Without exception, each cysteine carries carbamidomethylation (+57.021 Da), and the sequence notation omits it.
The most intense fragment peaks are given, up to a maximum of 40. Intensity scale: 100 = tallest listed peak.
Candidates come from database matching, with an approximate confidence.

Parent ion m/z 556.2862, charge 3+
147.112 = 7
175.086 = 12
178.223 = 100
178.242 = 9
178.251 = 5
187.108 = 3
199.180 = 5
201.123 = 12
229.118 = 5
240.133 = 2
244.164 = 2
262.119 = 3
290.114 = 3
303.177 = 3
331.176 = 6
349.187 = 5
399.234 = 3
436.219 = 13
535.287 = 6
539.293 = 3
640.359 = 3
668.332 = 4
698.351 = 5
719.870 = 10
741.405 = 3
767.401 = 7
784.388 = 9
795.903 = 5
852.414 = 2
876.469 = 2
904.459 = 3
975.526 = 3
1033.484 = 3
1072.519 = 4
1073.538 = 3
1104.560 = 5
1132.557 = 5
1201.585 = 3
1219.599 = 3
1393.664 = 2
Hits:
  VELRPGDTTYVSW[+15.9949]K	fairly high
Bonds covered: 8 of 13
Precursor neutral mass: 1665.837 Da
Stretches of unproven order: L3-D7
Fragment ions:
y1 147.112
a2 201.123
b2 229.118
y2-H2O 331.176
y2 349.187
int(ELR) 399.234
y3 436.219
y4 535.287
y5 698.351
y12²⁺ 719.870
b7 767.401
y13²⁺ 784.388
b10 1132.557

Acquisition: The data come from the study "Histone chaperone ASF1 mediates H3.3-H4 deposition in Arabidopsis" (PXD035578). The origin of the sample is Arabidopsis thaliana. Protease for the digest: trypsin. MS/MS fragmentation: HCD.